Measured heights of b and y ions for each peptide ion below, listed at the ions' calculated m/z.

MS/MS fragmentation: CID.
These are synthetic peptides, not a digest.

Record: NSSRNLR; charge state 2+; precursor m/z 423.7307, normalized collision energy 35
(175.1190 100.0) "y1", (202.0822 28.1) "b2", (223.1113 3.6) "b4^2", (279.6772 27.4) "y4^2", (280.1328 27.4) "b5^2", (323.1932 44.0) "y5^2", (336.6748 9.4) "b6^2", (366.7092 56.5) "y6^2"
(402.2459 78.6) "y3", (445.2154 23.2) "b4", (558.3470 25.4) "y4", (559.2583 34.0) "b5", (645.3791 20.7) "y5", (672.3423 86.4) "b6"

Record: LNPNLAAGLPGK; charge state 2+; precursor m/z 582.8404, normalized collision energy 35
(204.1343 1.1) "y2", (228.1343 12.3) "b2", (301.1870 16.8) "y3", (307.1870 0.2) "y7^2", (325.1870 1.2) "b3", (363.7291 0.1) "y8^2", (414.2711 2.3) "y4", (439.2299 0.5) "b4"
(469.2769 100.0) "y10^2", (471.2926 5.5) "y5", (526.2984 3.7) "y11^2", (542.3297 5.4) "y6", (552.3140 3.7) "b5", (613.3668 8.8) "y7", (623.3511 1.9) "b6", (694.3882 2.4) "b7"
(726.4509 2.5) "y8", (751.4097 1.8) "b8", (840.4938 1.1) "y9", (864.4938 12.1) "b9", (937.5466 44.5) "y10", (961.5466 0.4) "b10", (1018.5680 0.5) "b11", (1051.5895 0.2) "y11"

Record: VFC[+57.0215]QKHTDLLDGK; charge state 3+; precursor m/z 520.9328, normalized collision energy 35
(147.1128 0.2) "y1", (160.0842 0.1) "y3^2", (204.1343 19.5) "y2", (247.1441 3.1) "b2", (273.1683 0.4) "y5^2", (319.1612 0.9) "y3", (330.6818 0.4) "y6^2", (332.1678 0.2) "b5^2"
(381.2056 1.0) "y7^2", (400.6972 2.0) "b6^2", (407.1747 2.0) "b3", (432.2453 1.0) "y4", (449.7351 2.8) "y8^2", (451.2211 1.9) "b7^2", (508.7346 9.8) "b8^2", (513.7825 1.3) "y9^2"
(535.2333 0.7) "b4", (545.3293 3.7) "y5", (565.2766 2.4) "b9^2", (577.8118 1.7) "y10^2", (621.8186 4.7) "b10^2", (657.8271 36.2) "y11^2", (660.3563 4.3) "y6", (663.3283 1.1) "b5"
(679.3321 100.0) "b11^2", (707.8428 1.1) "b12^2", (731.3614 12.4) "y12^2", (761.4039 3.5) "y7", (800.3872 0.6) "b6", (898.4629 1.3) "y8", (901.4349 0.3) "b7", (1016.4619 0.2) "b8"
(1026.5579 0.3) "y9", (1129.5459 0.1) "b9", (1154.6165 0.1) "y10"

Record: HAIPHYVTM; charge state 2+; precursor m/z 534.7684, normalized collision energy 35
(150.0583 0.2) "y1", (209.1033 10.2) "b2", (210.1237 0.7) "b4^2", (251.1060 18.5) "y2", (278.6532 26.1) "b5^2", (322.1874 8.9) "b3", (350.1744 10.1) "y3", (360.1848 98.4) "b6^2"
(374.1783 0.3) "y6^2", (409.7190 100.0) "b7^2", (419.2401 2.9) "b4", (460.2429 63.7) "b8^2", (513.2377 5.7) "y4", (556.2991 21.9) "b5", (650.2966 1.8) "y5", (719.3624 16.1) "b6"
(747.3494 16.3) "y6", (818.4308 26.7) "b7", (860.4335 8.4) "y7", (919.4785 1.3) "b8", (931.4706 4.8) "y8"

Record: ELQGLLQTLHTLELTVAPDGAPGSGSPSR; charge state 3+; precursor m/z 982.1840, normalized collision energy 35
(359.2037 2.0) "y3", (371.1925 0.4) "b3", (372.6854 0.2) "y8^2", (408.2039 0.3) "y9^2", (428.2140 0.1) "b4", (436.7147 0.1) "y10^2", (446.2358 1.0) "y4", (494.2281 0.3) "y11^2"
(503.2572 1.4) "y5", (541.2980 0.5) "b5", (542.7545 5.1) "y12^2", (567.3193 0.3) "b10^2", (578.2731 7.6) "y13^2", (590.2892 1.0) "y6", (617.8431 0.4) "b11^2", (627.8073 1.3) "y14^2"
(647.3107 0.5) "y7", (654.3821 0.2) "b6", (674.3852 1.3) "b12^2", (678.3311 1.0) "y15^2", (734.8732 1.1) "y16^2", (738.9065 5.4) "b13^2", (744.3635 38.3) "y8", (782.4407 1.3) "b7"
(795.4485 8.8) "b14^2", (799.3945 0.6) "y17^2", (815.4006 3.4) "y9", (845.9724 13.9) "b15^2", (872.4221 11.7) "y10", (883.4883 1.1) "b8", (895.5065 10.5) "b16^2", (906.4603 0.7) "y19^2"
(931.0251 90.3) "b17^2", (987.4490 0.3) "y11", (996.5724 0.2) "b9", (1031.5319 0.4) "y21^2", (1037.0649 0.8) "b19^2", (1065.5757 2.4) "b20^2", (1082.0557 0.5) "y22^2", (1084.5018 100.0) "y12"
(1101.0942 24.6) "b21^2", (1149.6206 1.4) "b22^2", (1155.5389 43.1) "y13", (1178.1313 1.0) "b23^2", (1202.6270 0.3) "y24^2", (1221.6473 2.9) "b24^2", (1234.6790 0.3) "b11", (1250.1581 0.8) "b25^2"
(1254.6073 3.4) "y14", (1287.6797 0.4) "y26^2", (1293.6741 7.8) "b26^2", (1347.7631 1.0) "b12", (1351.7090 1.1) "y27^2", (1355.6550 1.3) "y15", (1385.7166 1.4) "b28^2", (1408.2511 0.6) "y28^2"
(1468.7390 0.2) "y16", (1476.8057 1.4) "b13", (1589.8898 2.0) "b14", (1597.7816 0.2) "y17", (1690.9374 1.3) "b15", (1790.0059 3.6) "b16", (1861.0430 4.7) "b17"

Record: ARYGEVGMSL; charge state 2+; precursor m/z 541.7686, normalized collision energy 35
(219.1339 39.1) "y2", (228.1455 5.4) "b2", (289.1401 0.2) "b5^2", (350.1744 3.7) "y3", (367.1850 1.3) "b7^2", (391.2088 1.4) "b3", (407.1959 8.8) "y4", (432.7053 14.3) "b8^2"
(448.2303 2.4) "b4", (476.2213 100.0) "b9^2", (506.2500 19.9) "y9^2", (506.2643 19.9) "y5", (577.2729 16.3) "b5", (635.3069 1.0) "y6", (676.3413 33.7) "b6", (692.3284 1.6) "y7"
(733.3628 9.6) "b7", (855.3917 8.7) "y8", (864.4033 76.4) "b8", (951.4353 16.1) "b9", (1011.4928 0.1) "y9"

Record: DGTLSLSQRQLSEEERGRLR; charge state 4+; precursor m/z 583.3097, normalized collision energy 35
(173.0557 0.3) "b2", (175.1190 0.3) "y1", (219.8138 0.5) "y5^3", (222.6557 0.1) "y3^2", (251.1664 0.2) "y4^2", (262.8279 0.4) "y6^3", (274.1034 5.3) "b3", (288.2030 0.4) "y2"
(329.2170 2.0) "y5^2", (387.1874 1.0) "b4", (415.5617 0.3) "y10^3", (444.3041 0.2) "y3", (458.2479 2.2) "y11^3", (458.2596 2.2) "y7^2", (474.2195 1.1) "b5", (501.3256 0.7) "y4"
(510.2816 2.4) "y12^3", (522.7809 1.1) "y8^2", (543.7805 1.2) "b10^2", (552.9678 6.9) "y13^3", (566.2969 5.7) "y9^2", (581.9785 0.5) "y14^3", (587.3035 0.5) "b6", (600.3226 1.6) "b11^2"
(610.6378 0.7) "b16^3", (622.8389 1.8) "y10^2", (629.6450 0.8) "b17^3", (657.4267 1.0) "y5", (674.3356 1.0) "b7", (681.6786 2.2) "b18^3", (686.8682 100.0) "y11^2", (708.3599 0.9) "b13^2"
(720.0611 8.4) "y18^3", (739.0682 2.1) "y19^3", (772.8812 0.5) "b14^2", (786.4693 0.6) "y6", (802.3941 0.3) "b8", (837.4025 0.4) "b15^2", (872.4641 0.2) "y14^2", (915.4531 0.1) "b16^2"
(915.5119 0.1) "y7", (958.4952 0.8) "b9", (972.5221 0.1) "y16^2", (1044.5544 0.1) "y8", (1078.5564 0.1) "b19^2", (1079.5880 0.1) "y18^2", (1086.5538 0.1) "b10", (1131.5865 0.1) "y9"
(1199.6378 0.1) "b11", (1244.6705 0.1) "y10", (1286.6699 0.1) "b12", (1415.7125 0.1) "b13", (1544.7551 0.1) "b14", (1673.7977 0.1) "b15"

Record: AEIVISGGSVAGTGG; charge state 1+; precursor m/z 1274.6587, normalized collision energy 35
(362.1670 0.6) "y5", (413.2395 4.0) "b4", (461.2354 1.3) "y6", (526.3235 2.7) "b5", (548.2675 2.4) "y7", (605.2889 4.2) "y8", (613.3555 3.3) "b6", (662.3104 16.9) "y9"
(670.3770 6.5) "b7", (727.3985 22.4) "b8", (749.3424 39.4) "y10", (814.4305 24.3) "b9", (862.4265 35.8) "y11", (913.4989 43.6) "b10", (961.4949 22.6) "y12", (984.5360 100.0) "b11"
(1041.5575 35.9) "b12", (1074.5790 10.2) "y13", (1142.6052 89.6) "b13", (1199.6266 40.6) "b14", (1203.6216 0.5) "y14"

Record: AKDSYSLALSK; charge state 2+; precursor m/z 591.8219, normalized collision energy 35
(200.1394 11.6) "b2", (234.1448 6.5) "y2", (315.1663 7.7) "b3", (326.6505 0.1) "b6^2", (347.2289 5.8) "y3", (383.1925 0.3) "b7^2", (402.1983 3.6) "b4", (418.2660 8.1) "y4"
(434.7424 0.1) "y8^2", (475.2531 0.1) "b9^2", (518.7691 0.6) "b10^2", (531.3501 6.4) "y5", (556.3033 15.6) "y10^2", (565.2617 6.7) "b5", (618.3821 19.5) "y6", (652.2937 2.1) "b6"
(765.3777 4.5) "b7", (781.4454 14.4) "y7", (836.4149 4.2) "b8", (868.4775 31.6) "y8", (949.4989 12.4) "b9", (983.5044 100.0) "y9", (1036.5310 5.3) "b10", (1111.5994 0.2) "y10"

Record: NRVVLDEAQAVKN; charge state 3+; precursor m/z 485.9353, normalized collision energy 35
(216.1343 0.8) "y4^2", (235.1477 0.6) "b4^2", (261.1557 20.5) "y2", (271.1513 4.2) "b2", (280.1635 3.8) "y5^2", (291.6897 1.9) "b5^2", (315.6821 3.7) "y6^2", (349.2032 3.2) "b6^2"
(360.2242 16.5) "y3", (370.2197 1.9) "b3", (380.2034 1.4) "y7^2", (413.7245 6.8) "b7^2", (431.2613 18.3) "y4", (437.7169 2.0) "y8^2", (449.2431 30.4) "b8^2", (469.2881 8.7) "b4"
(494.2589 0.7) "y9^2", (513.2723 13.5) "b9^2", (548.7909 37.6) "b10^2", (559.3198 14.0) "y5", (582.3722 5.4) "b5", (593.3273 0.2) "y11^2", (598.3251 67.3) "b11^2", (630.3569 2.9) "y6"
(662.3726 100.0) "b12^2", (671.3779 1.8) "y12^2", (697.3992 3.1) "b6", (759.3995 1.1) "y7", (826.4418 4.7) "b7", (874.4265 1.0) "y8", (897.4789 3.2) "b8", (987.5106 0.2) "y9"
(1025.5375 0.6) "b9", (1096.5746 1.6) "b10", (1195.6429 16.9) "b11"

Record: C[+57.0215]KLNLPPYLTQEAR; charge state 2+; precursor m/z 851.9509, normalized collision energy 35
(246.1561 0.5) "y2", (289.1329 1.4) "b2", (375.1987 0.3) "y3", (402.2169 3.0) "b3", (412.2284 0.2) "b7^2", (489.2562 0.1) "y8^2", (503.2572 0.9) "y4", (516.2599 3.1) "b4"
(537.7825 1.5) "y9^2", (550.3021 0.2) "b9^2", (594.3246 2.0) "y10^2", (604.3049 2.8) "y5", (629.3439 24.1) "b5", (651.3461 0.1) "y11^2", (664.8552 0.1) "b11^2", (717.3890 1.8) "y6"
(726.3967 1.5) "b6", (729.3765 0.1) "b12^2", (764.8951 0.2) "b13^2", (771.9355 1.2) "y13^2", (823.4495 1.2) "b7", (880.4523 0.7) "y7", (977.5051 4.6) "y8", (986.5128 1.0) "b8"
(1074.5579 100.0) "y9", (1099.5969 1.7) "b9", (1187.6418 7.3) "y10", (1200.6445 0.4) "b10", (1301.6848 7.8) "y11", (1328.7031 0.2) "b11", (1414.7689 7.1) "y12", (1457.7457 1.8) "b12"
(1528.7828 0.7) "b13"

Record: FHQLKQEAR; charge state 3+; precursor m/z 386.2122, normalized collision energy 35
(143.0709 0.9) "b2^2", (175.1190 17.4) "y1", (188.1030 1.0) "y3^2", (246.1561 13.8) "y2", (252.1323 7.5) "y4^2", (285.1346 56.3) "b2", (316.1797 13.8) "y5^2", (327.6897 10.3) "b5^2"
(372.7218 43.1) "y6^2", (375.1987 100.0) "y3", (413.1932 13.0) "b3", (436.7511 56.3) "y7^2", (456.2403 16.7) "b7^2", (503.2572 25.3) "y4", (505.2805 67.1) "y8^2", (526.2772 16.4) "b4"
(631.3522 3.4) "y5", (654.3722 6.0) "b5", (744.4363 2.2) "y6", (782.4308 0.7) "b6", (872.4948 0.1) "y7"

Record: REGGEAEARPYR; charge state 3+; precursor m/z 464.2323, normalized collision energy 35
(143.5791 0.1) "b2^2", (172.0899 0.1) "b3^2", (175.1190 4.4) "y1", (200.6006 0.2) "b4^2", (218.1212 1.3) "y3^2", (265.1219 0.3) "b5^2", (286.1510 1.3) "b2", (296.1717 0.9) "y4^2"
(300.6404 0.3) "b6^2", (331.6903 100.0) "y5^2", (338.1823 0.9) "y2", (343.1725 0.7) "b3", (365.1617 0.4) "b7^2", (396.2116 0.3) "y6^2", (400.1939 2.9) "b4", (431.7301 38.7) "y7^2"
(435.2350 18.9) "y3", (478.7309 4.1) "b9^2", (524.7621 0.9) "y9^2", (527.2573 0.7) "b10^2", (529.2365 20.7) "b5", (553.2729 9.6) "y10^2", (591.3362 0.4) "y4", (600.2736 8.5) "b6"
(608.7889 11.7) "b11^2", (617.7942 13.8) "y11^2", (662.3733 0.5) "y5", (729.3162 37.3) "b7", (791.4158 0.1) "y6", (800.3533 1.1) "b8", (862.4530 0.1) "y7", (956.4544 0.1) "b9"
(991.4955 0.1) "y8", (1053.5072 0.1) "b10", (1234.5811 0.1) "y11"

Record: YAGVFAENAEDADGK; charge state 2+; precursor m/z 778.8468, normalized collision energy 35
(235.1077 3.5) "b2", (292.1292 10.4) "b3", (319.1612 3.5) "y3", (353.1561 0.2) "y7^2", (390.1983 3.3) "y4", (391.1976 12.6) "b4", (410.1776 0.2) "y8^2", (474.6989 0.4) "y9^2"
(505.2253 10.2) "y5", (510.2174 10.1) "y10^2", (538.2660 8.5) "b5", (583.7516 2.8) "y11^2", (609.3031 11.1) "b6", (633.2858 2.8) "y12^2", (634.2679 11.0) "y6", (661.7966 7.7) "y13^2"
(697.3151 3.8) "y14^2", (705.3050 12.7) "y7", (738.3457 7.8) "b7", (819.3479 24.8) "y8", (852.3887 2.5) "b8", (923.4258 4.5) "b9", (948.3905 30.2) "y9", (1019.4276 48.1) "y10"
(1052.4684 5.7) "b10", (1166.4960 100.0) "y11", (1167.4952 47.4) "b11", (1238.5323 2.2) "b12", (1265.5645 2.5) "y12", (1322.5859 11.3) "y13", (1353.5593 9.8) "b13", (1393.6230 0.6) "y14"
(1410.5808 1.3) "b14"